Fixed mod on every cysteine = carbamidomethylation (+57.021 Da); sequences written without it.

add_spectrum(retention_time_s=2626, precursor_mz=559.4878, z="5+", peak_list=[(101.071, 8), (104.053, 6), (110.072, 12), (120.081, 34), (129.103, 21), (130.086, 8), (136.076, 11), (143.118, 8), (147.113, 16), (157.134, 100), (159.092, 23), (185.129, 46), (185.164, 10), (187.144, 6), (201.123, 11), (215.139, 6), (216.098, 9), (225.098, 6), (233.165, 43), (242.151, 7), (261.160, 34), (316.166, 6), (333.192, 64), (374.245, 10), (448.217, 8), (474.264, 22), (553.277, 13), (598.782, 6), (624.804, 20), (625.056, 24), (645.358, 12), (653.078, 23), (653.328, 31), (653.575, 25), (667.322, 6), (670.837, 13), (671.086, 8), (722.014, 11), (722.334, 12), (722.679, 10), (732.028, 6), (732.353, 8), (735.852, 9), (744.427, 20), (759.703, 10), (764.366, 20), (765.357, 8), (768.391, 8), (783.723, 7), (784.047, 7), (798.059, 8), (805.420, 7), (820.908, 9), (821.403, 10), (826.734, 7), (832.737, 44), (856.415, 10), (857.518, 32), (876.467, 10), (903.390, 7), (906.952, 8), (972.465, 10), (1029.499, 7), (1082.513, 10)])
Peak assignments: [(147.113, "y1"), (333.192, "y2"), (448.217, "y3"), (667.322, "y11++"), (735.852, "y12++"), (764.366, "y13++"), (820.908, "y14++"), (856.415, "y15++"), (906.952, "y16++"), (972.465, "y17++"), (732.028, "y19+++"), (832.737, "y22+++"), (185.129, "b2"), (129.103, "y1-H2O"), (130.086, "y1-NH3"), (316.166, "y2-NH3"), (216.098, "y3-NH3++"), (157.134, "a2"), (201.123, "internal IS"), (225.098, "internal SH"), (242.151, "internal ALG"), (101.071, "imm Q"), (104.053, "imm M"), (110.072, "imm H"), (159.092, "imm W"), (821.403, "y14++ isotope")]
Best candidate: LAISQSHLMTALGHTRPSISEDDWK (confidence 99%)
Calculated monoisotopic mass: 2792.3916 Da
Precursor error: +4.0 ppm
Cleavages seen: 13 of 24
Protein match: Peroxisomal ATPase PEX1 (PEX1, O43933)
Organism: Homo sapiens
Observed mass: 2792.403 Da
Order not fixed by the main ion series: L1-A2, S4-S6, H7-L8, T15-D22

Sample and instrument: The material is from Homo sapiens. Conditions of this sample: strain: HEK293T; medium: DMEM with 10% fetal calf serum and 2 mM glutamine; method: Q Exactive, HCD, label-free. Proteolysis was carried out with trypsin. Spectra were acquired by HCD fragmentation.